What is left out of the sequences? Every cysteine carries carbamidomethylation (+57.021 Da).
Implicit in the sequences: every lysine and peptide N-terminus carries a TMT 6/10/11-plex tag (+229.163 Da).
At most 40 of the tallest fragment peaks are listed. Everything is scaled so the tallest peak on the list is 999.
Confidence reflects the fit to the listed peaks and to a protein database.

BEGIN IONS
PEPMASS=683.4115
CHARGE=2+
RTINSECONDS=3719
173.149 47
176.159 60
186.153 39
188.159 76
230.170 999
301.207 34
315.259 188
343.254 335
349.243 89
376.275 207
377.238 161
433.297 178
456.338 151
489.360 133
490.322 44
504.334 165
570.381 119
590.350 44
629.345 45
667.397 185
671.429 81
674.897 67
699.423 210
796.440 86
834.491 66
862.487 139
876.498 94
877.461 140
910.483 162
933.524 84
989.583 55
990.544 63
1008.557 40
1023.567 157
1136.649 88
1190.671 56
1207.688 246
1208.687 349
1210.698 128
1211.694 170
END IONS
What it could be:
* FIGGGTDIK	near certain, 99%
Mods: only the fixed ones; Formula: C57[13C]8H106N12[15N]2O17; Explained intensity: 35%; Cleavages seen: 4 of 8; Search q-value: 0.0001; Source protein: Glutaredoxin-2, mitochondrial (Grx1, Q9VVT6); Residues: 93-101; Organism: Drosophila melanogaster; Neutral mass: 1364.808 Da
Fragment ions: 376.275 = y1 | 489.360 = y2 | 876.498 = y7 | 989.583 = y8 | 377.238 = b1 | 490.322 = b2 | 877.461 = b7 | 990.544 = b8 | 349.243 = a1 | 674.897 = p-NH3^2+ | 230.170 = intact tag

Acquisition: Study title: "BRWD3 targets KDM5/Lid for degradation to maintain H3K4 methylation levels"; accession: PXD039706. Source organism: Drosophila melanogaster. Recorded for this sample: material: embryos; time: 18-24 h after egg laying; extract: anti-HA immunoprecipitation; mixed conditions: BRWD3-HA IP and Oregon-R control IP, 3 replicates each. Protease used: trypsin. The fragmentation method was HCD, and the measurements were made on Orbitrap Fusion.